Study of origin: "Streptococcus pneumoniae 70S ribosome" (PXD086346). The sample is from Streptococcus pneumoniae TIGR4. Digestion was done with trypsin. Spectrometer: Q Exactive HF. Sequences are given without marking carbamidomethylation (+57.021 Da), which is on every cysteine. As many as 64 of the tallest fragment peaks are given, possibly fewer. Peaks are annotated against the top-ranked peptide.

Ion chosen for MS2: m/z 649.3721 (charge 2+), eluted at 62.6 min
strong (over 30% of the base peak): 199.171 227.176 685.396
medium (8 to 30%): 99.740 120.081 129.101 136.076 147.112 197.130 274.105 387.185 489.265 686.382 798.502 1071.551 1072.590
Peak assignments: y_7 (685.396), b_2 (227.176), y_5 (489.265), internal ISAD (387.185), y_1-18 (129.101), y_11 (1071.551), internal SAD (274.105), y_1 (147.112)
Best hit: IISADIPVVGDAK, probability 90%
Mods: none
Formula: C58H100N14O19
Precursor mass error: +0.6 ppm
From protein: Acetolactate synthase (ilvB, A0A0H2UNK5)
Location: 317-329
Protein's organism: Streptococcus pneumoniae
Precursor neutral mass: 1296.730 Da
Stretches of unproven order: S3-I6, P7-V8, V9-A12